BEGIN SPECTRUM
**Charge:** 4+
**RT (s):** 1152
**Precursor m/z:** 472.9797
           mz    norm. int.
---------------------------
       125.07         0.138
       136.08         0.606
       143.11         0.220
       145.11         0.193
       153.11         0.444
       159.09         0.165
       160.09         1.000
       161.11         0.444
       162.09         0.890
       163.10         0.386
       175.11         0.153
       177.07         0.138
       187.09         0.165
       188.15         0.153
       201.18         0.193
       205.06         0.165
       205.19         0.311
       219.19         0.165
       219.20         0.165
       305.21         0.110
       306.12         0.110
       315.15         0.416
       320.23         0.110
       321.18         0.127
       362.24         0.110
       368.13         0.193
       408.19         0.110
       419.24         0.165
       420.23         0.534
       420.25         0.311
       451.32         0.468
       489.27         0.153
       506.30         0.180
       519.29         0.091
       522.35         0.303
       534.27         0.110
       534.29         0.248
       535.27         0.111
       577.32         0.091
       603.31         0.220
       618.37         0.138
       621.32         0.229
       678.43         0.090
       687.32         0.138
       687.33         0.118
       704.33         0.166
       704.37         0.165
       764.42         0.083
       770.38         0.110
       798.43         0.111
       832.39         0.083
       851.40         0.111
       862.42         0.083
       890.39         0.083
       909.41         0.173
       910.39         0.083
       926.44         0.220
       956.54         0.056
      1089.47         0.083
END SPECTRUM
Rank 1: (itraq8)-DNSTM(ox)GYMM(ox)AK(itraq8)
ID confidence: tentative
Close rivals: (itraq8)-DNSTM(ox)GYM(ox)MAK(itraq8), doubtful; (itraq8)-DNSTMGYM(ox)M(ox)AK(itraq8), doubtful
The doubt is over which residue is modified.
Source protein: Histidine kinase/HSP90-like ATPase domain-containing protein (HSP90AB1, A0ABI7XV76)
Species: Felis catus
Observed mass: 1887.890 Da
Peak assignments (first sequence):
Y immonium 136.08
intact tag 305.21
b(1) 420.23
y(1) 451.32
y(2) 522.35
b(2) 534.29
b(3)-H2O 603.31
b(3) 621.32
b(5)-H2O 851.40
b(6)-CH4SO 862.42
b(7) 1089.47

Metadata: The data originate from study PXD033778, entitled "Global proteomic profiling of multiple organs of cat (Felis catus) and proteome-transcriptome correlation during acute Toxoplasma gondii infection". The sample was taken from Felis catus. Sample details: time: 7 days post-infection. Digested with trypsin. The instrument was TripleTOF 5600.